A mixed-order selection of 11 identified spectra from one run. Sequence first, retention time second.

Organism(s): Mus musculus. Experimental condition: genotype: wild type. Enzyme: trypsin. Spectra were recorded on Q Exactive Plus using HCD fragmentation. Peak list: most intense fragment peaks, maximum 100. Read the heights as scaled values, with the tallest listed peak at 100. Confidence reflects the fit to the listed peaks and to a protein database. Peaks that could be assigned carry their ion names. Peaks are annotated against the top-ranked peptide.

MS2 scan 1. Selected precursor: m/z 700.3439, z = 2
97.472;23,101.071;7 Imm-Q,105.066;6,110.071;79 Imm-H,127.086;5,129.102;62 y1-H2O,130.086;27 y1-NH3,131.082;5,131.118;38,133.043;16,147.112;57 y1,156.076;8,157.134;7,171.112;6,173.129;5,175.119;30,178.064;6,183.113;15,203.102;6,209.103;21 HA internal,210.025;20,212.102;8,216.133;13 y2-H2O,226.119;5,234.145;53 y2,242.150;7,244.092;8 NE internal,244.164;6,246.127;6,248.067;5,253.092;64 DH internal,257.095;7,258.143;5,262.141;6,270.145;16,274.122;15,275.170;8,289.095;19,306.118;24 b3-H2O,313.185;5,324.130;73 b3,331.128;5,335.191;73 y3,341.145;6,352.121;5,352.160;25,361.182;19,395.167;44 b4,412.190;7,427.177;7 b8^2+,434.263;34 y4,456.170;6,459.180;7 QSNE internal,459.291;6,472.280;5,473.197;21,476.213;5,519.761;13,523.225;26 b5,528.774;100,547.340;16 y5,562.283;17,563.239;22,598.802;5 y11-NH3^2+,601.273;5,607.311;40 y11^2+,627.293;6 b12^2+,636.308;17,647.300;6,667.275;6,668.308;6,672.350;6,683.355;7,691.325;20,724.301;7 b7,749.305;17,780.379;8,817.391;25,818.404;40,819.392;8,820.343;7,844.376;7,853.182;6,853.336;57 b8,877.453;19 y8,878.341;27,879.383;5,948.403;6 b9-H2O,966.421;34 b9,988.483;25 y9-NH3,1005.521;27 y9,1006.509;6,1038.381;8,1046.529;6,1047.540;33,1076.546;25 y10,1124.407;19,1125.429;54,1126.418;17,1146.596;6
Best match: ADHAQSNEIVTSK, 0.99
Another precursor seems to contribute: LC[Carbamidomethyl]SC[Carbamidomethyl]GAADSDEGR/2 at m/z 699.27, with y1 175.119, b2 274.122, y3 361.182, y4 476.213, y5 563.239, y7 749.305, y8 820.343
RT: 29.3 min

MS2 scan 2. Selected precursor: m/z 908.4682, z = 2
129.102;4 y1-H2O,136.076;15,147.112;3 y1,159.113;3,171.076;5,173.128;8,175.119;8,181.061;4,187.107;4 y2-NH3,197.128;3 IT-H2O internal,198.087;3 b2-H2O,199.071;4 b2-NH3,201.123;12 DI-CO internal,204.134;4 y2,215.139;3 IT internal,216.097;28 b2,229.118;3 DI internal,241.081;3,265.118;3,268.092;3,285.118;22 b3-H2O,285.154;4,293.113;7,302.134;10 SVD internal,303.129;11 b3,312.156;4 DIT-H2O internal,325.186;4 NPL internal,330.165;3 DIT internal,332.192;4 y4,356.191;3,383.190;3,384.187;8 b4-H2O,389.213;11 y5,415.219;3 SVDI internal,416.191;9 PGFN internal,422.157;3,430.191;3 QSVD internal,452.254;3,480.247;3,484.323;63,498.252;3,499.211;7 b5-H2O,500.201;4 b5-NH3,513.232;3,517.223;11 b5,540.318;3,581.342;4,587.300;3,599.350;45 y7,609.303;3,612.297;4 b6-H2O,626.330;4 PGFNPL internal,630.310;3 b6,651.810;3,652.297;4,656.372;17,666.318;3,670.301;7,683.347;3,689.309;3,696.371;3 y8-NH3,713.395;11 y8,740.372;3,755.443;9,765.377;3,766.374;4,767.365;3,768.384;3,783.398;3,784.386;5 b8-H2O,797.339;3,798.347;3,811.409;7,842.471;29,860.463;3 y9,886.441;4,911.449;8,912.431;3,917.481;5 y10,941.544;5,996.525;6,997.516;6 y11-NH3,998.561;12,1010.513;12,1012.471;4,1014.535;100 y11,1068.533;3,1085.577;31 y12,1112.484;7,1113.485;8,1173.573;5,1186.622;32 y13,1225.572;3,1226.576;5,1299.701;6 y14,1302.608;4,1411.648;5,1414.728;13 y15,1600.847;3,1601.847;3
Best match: SQSVDITAPGFNPLGGAGK, 0.99
RT: 112.5 min

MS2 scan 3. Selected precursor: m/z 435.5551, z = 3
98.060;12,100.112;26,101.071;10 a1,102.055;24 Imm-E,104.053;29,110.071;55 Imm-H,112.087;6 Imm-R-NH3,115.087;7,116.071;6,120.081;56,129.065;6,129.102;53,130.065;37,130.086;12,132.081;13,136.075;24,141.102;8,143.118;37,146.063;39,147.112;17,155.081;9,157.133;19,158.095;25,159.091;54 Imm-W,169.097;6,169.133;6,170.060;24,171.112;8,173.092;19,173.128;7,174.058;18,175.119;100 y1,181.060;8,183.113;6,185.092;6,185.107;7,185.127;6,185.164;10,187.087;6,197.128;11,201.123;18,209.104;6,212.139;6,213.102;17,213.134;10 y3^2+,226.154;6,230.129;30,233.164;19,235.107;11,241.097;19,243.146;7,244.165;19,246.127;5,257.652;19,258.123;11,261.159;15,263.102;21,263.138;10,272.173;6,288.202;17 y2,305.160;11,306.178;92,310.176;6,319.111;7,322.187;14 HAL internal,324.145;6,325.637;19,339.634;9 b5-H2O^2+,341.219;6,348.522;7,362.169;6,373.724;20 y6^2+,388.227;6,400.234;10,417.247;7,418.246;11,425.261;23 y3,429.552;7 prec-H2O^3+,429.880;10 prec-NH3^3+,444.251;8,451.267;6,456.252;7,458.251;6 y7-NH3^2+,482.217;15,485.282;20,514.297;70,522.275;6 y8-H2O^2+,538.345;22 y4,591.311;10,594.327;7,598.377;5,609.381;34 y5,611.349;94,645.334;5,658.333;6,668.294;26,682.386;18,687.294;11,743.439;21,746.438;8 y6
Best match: QDEWHALHLR, 0.99
Another precursor seems to contribute: WAPPLER/2 at m/z 434.74, with b2 258.123, y3 417.247, y4 514.297, y5 611.349, y6 682.386
RT: 71.1 min

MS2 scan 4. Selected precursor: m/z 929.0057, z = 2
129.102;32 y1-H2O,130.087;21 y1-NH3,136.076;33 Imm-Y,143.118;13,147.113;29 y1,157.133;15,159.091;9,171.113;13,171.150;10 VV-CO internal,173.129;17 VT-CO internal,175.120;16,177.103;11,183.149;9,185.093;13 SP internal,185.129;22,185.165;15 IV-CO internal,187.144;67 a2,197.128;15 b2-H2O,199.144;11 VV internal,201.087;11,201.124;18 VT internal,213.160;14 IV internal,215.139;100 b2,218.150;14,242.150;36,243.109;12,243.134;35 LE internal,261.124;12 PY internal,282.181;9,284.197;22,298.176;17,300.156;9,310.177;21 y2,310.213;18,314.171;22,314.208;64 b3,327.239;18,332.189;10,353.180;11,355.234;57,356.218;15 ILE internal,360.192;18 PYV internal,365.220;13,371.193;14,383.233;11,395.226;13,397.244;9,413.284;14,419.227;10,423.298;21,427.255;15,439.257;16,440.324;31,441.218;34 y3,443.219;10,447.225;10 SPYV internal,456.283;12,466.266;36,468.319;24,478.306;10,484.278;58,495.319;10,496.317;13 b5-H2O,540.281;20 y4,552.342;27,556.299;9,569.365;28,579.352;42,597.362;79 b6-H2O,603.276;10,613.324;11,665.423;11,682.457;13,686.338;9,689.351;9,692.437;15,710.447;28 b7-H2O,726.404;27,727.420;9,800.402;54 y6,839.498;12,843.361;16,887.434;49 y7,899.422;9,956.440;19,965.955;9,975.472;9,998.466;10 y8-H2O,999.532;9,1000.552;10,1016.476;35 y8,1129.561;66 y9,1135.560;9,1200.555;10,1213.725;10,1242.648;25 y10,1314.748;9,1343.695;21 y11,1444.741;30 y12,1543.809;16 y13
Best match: TIVVTTILESPYVMYK, 0.99
RT: 151.8 min

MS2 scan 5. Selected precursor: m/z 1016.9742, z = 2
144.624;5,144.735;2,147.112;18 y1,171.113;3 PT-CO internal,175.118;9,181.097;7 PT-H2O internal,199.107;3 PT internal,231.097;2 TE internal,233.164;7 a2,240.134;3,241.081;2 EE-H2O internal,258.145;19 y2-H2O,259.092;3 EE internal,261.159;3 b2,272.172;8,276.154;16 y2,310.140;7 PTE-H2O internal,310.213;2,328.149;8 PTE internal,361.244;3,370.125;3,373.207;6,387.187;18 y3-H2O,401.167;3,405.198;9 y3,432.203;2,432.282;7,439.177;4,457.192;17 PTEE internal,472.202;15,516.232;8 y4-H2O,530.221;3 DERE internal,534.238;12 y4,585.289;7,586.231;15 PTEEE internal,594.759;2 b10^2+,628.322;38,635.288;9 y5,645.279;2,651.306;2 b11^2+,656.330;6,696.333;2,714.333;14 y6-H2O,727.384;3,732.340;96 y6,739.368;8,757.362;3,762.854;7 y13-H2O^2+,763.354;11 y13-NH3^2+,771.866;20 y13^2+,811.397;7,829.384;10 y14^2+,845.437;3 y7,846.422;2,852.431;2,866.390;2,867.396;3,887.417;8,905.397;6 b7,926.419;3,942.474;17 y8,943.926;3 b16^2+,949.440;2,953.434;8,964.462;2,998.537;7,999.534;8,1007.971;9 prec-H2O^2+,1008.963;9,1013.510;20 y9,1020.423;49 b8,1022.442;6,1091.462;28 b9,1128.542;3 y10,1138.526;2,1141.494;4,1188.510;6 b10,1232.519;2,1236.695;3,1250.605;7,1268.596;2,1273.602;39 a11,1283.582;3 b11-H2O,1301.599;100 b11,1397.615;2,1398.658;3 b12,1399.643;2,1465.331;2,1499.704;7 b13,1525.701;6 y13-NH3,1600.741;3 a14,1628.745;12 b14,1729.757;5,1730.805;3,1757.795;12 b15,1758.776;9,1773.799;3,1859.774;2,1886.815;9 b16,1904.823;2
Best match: FLDDEREDAPLPTEEEK, 0.99
RT: 78.1 min

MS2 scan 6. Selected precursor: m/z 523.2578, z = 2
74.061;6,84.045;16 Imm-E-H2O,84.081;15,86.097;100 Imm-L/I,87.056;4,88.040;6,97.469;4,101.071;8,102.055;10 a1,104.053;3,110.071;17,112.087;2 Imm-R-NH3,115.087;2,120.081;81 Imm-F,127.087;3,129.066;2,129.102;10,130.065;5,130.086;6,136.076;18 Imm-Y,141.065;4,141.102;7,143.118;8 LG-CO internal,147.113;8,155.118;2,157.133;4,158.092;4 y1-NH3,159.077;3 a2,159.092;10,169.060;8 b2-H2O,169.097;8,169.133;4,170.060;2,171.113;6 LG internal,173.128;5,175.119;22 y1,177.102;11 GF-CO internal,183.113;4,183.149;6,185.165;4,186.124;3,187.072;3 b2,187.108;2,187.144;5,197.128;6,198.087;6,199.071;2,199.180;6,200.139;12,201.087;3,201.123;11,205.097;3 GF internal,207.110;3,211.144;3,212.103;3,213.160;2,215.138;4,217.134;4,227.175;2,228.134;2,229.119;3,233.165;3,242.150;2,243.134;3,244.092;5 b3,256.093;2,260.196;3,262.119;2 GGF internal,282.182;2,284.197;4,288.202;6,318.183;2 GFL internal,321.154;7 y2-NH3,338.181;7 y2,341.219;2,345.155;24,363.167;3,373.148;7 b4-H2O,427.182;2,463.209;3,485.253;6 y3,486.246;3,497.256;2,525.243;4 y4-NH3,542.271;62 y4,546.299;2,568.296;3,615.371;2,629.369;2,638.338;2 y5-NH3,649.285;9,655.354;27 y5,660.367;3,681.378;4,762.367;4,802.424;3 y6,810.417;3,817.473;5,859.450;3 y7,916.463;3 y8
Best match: EGGFLGFYR, 0.99
RT: 109.4 min

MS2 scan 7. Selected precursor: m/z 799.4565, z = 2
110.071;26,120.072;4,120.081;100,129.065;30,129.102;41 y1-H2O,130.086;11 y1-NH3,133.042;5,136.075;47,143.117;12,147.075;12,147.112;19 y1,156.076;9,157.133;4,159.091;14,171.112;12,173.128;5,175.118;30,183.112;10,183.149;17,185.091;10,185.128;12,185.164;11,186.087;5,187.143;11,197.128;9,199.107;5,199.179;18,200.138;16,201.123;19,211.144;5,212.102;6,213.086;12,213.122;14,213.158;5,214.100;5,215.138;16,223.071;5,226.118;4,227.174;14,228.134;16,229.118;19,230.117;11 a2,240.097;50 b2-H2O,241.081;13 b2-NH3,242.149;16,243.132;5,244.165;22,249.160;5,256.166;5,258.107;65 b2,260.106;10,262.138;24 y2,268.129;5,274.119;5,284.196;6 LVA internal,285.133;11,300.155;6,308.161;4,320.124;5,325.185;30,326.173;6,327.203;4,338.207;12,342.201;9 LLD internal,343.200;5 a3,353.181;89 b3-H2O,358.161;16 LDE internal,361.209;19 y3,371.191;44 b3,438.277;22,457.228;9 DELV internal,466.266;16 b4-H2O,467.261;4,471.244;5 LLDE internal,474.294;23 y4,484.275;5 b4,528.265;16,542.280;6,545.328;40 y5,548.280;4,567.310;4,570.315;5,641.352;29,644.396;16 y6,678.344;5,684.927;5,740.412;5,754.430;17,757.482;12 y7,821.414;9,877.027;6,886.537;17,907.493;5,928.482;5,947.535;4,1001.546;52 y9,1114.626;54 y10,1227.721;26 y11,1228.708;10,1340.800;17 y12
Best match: EQLLLDELVALVDK, 0.99
RT: 166.8 min

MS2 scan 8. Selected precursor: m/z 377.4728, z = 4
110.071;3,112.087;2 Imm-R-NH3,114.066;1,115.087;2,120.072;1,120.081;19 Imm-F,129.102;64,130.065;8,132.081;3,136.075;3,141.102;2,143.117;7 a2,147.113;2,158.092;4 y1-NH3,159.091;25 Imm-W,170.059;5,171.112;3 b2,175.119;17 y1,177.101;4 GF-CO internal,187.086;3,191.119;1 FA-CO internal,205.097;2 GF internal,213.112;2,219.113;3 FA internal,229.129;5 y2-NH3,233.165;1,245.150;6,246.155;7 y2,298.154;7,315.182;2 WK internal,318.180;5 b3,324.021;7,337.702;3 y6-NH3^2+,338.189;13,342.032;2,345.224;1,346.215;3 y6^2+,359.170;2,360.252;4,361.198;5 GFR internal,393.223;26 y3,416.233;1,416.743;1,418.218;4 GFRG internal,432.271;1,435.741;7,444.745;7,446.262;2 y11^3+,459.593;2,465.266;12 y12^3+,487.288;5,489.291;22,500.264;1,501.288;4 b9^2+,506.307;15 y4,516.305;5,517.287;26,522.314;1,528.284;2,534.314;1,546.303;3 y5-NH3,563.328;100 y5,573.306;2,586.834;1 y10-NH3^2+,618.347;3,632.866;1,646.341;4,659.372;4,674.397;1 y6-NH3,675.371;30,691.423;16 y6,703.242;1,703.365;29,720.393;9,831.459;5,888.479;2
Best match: LGFRGVWKGLFAR, 0.99
RT: 128.0 min

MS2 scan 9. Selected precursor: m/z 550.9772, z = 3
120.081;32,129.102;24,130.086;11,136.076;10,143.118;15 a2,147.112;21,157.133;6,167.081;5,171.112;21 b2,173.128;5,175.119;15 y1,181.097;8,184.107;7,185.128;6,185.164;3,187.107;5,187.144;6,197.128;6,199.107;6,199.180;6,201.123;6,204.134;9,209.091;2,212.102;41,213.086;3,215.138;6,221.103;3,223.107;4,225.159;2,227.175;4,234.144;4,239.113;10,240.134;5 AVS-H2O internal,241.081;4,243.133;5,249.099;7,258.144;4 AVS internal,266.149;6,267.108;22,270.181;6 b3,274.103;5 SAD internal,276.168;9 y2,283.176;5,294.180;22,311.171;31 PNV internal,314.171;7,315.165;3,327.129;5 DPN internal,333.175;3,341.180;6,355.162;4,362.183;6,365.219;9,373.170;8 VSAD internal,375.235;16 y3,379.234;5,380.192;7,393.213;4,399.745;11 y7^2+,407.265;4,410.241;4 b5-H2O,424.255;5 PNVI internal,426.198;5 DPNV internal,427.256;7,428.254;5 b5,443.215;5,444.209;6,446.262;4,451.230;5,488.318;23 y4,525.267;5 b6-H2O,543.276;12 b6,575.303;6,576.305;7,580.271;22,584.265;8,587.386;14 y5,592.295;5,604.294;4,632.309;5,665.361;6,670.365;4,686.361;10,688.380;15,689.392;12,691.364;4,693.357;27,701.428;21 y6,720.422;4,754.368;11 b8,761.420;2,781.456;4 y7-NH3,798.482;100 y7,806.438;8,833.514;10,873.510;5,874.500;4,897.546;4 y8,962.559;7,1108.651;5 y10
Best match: VAVSADPNVPNVIVTR, 0.99
RT: 95.1 min

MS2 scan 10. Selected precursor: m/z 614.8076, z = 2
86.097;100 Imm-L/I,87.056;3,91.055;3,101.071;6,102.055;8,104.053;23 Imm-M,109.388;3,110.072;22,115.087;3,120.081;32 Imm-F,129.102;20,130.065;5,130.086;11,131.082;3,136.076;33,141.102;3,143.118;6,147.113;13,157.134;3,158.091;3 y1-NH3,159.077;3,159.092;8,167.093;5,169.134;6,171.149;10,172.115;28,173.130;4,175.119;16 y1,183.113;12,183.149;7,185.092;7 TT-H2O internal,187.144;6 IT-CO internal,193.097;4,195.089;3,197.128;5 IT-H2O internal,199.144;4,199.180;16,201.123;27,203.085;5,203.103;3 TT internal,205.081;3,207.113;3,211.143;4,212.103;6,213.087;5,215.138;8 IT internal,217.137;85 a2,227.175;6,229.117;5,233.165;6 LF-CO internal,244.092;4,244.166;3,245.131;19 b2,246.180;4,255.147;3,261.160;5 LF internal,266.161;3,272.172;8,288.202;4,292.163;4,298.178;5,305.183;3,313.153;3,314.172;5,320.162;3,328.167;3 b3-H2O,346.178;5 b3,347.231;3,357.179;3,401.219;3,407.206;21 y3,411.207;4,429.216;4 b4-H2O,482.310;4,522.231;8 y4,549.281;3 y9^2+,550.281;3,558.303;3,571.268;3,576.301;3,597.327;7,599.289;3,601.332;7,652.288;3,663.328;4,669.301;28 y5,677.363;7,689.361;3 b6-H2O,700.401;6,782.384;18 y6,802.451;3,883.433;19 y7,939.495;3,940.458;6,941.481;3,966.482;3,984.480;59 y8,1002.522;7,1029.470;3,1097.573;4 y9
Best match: MITTLFDTMR, 0.99
RT: 122.3 min

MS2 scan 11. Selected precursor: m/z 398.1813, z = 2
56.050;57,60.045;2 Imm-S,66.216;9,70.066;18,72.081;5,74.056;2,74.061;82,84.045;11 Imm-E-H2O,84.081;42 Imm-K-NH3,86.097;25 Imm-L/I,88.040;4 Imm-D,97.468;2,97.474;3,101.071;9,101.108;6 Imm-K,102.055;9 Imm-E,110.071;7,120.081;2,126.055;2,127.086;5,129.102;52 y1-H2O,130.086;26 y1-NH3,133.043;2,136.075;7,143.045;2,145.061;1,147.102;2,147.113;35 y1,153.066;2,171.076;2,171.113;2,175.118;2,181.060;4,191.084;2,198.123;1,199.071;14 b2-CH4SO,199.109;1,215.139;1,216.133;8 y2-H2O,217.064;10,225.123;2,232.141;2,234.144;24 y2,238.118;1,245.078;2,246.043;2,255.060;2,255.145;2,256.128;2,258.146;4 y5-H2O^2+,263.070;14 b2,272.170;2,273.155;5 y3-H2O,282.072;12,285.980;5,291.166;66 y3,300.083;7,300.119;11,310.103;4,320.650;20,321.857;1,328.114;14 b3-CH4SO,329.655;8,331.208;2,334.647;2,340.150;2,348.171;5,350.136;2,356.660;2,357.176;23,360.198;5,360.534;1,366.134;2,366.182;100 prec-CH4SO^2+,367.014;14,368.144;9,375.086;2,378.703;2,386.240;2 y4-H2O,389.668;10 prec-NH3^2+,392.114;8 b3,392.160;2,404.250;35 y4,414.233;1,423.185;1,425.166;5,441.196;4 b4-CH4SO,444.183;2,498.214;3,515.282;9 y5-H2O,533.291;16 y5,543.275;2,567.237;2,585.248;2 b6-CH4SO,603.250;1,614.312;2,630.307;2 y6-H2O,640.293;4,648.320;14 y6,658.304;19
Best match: M[Oxidation]DELGSK, 0.99
RT: 23.2 min